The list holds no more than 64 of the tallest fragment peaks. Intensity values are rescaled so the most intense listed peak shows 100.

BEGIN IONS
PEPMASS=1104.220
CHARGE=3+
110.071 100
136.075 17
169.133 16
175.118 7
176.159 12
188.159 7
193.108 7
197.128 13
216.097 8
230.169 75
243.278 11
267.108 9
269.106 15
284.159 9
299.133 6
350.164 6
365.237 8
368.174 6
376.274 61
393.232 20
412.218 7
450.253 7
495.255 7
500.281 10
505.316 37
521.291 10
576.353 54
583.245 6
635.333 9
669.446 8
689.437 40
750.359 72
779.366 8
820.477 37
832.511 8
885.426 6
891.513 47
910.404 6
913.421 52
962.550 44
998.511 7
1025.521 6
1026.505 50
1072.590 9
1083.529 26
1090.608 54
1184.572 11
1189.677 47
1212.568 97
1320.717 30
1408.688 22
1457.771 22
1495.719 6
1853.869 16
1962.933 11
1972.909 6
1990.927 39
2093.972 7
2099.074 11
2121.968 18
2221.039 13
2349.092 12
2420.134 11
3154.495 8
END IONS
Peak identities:
* 110.071 = imm(H)
* 1212.568 = b9
* 230.169 = tag ion
* 750.359 = b5
* 376.274 = y1
* 576.353 = y3
* 1090.608 = y8
* 913.421 = b6
* 1026.505 = b7
* 891.513 = y6
* 1189.677 = y9
* 962.550 = y7
* 689.437 = y4
* 1990.927 = b16
* 820.477 = y5
* 505.316 = y2
* 1320.717 = y10
* 1083.529 = b8
* 1457.771 = y11
* 1408.688 = b11
* 393.232 = b1
* 2121.968 = b17
* 136.075 = imm(Y)
* 169.133 = int PV-CO
* 1853.869 = b15
* 269.106 = int HM
* 2221.039 = b18
* 197.128 = int PV
* 2349.092 = b19
* 2099.074 = y17
* 1184.572 = a9
* 2420.134 = b20
* 1962.933 = a16
* 521.291 = b3
* 635.333 = b4
* 284.159 = int PVS
* 1072.590 = y8-H2O
* 267.108 = int EH
* 216.097 = int SQ
* 365.237 = a1
* 2093.972 = a17
* 450.253 = b2
* 998.511 = a7
* 412.218 = int PVSQ
* 885.426 = a6
* 368.174 = int HMV
* 1495.719 = b12
* 1972.909 = b16-H2O
Ranking:
1. (tmt)-YGANDYIGEPVSQTEHMVQAAMLAEK(tmt) - secure
Mods: a TMT 6/10/11-plex tag on the N-terminus and a TMT 6/10/11-plex tag on K26; Calculated mass: 3309.6415 Da; Cleavages seen: 22 of 25; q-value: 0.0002

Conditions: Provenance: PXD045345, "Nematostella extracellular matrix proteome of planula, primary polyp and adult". Derived from Nematostella vectensis. The sample: material: decellularized mesoglea (extracellular matrix). Cleavage enzyme: trypsin. The mass spectrometer was Q Exactive.